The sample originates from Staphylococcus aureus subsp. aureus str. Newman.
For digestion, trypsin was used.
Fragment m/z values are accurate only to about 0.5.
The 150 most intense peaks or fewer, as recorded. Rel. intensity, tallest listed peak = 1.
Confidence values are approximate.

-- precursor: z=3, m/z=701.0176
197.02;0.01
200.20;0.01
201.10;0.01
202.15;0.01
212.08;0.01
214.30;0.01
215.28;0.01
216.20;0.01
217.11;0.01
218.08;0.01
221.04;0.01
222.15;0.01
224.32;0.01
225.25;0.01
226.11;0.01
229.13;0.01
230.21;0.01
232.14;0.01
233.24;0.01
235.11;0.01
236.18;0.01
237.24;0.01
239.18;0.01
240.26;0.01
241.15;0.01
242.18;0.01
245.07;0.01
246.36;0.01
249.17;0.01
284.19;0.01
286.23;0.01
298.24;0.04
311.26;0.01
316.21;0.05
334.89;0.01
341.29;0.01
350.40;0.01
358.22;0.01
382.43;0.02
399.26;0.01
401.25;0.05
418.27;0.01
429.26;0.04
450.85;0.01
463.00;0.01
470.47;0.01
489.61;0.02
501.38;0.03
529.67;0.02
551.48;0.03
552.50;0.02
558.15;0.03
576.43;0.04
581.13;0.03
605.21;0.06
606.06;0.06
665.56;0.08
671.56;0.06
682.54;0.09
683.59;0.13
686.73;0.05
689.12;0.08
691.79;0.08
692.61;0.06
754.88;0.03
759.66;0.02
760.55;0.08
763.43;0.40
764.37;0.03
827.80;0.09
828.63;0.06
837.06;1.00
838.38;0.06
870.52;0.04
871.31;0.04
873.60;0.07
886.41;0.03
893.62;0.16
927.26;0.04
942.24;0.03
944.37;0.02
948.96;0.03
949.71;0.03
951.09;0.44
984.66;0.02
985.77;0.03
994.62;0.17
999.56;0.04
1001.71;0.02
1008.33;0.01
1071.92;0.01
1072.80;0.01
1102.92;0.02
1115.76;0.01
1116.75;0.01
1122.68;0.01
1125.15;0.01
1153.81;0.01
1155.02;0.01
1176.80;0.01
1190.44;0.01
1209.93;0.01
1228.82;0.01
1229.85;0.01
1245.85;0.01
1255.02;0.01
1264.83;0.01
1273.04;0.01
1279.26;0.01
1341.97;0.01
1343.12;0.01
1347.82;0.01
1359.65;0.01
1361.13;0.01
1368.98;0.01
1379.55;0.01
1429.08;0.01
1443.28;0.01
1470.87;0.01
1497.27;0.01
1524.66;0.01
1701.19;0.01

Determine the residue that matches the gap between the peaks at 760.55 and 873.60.
It works out to 113.05, which fits leucine or isoleucine (L/I) (residue mass 113.08).

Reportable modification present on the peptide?
Yes, a heavy SILAC label on R18.

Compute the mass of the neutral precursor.
Taking the proton mass 1.00728 off the m/z and then multiplying by 3 gives 2100.031 Da.

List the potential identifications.
LSDIFTSQHAQLSQQMTR(+10.01) [99%]

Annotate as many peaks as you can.
298.24 is b3-H2O, 316.21 is b3, 401.25 is a4, 429.26 is b4, 501.38 is y8++, 576.43 is b5, 671.56 is b12++, 760.55 is y6, 763.43 is y13++, 837.06 is y14++, 873.60 is y7, 893.62 is y15++, 942.24 is y16-H2O++, 951.09 is y16++, 984.66 is y8-NH3, 985.77 is y17-H2O++, 994.62 is y17++

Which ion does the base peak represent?
The signal at m/z 837.06 is annotated y14++: the last 14 residues (FTSQHAQLSQQMTR), charge 2+.

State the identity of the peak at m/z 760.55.
You are looking at y6 at m/z 760.55, which corresponds to the last 6 residues (SQQMTR), charge 1+.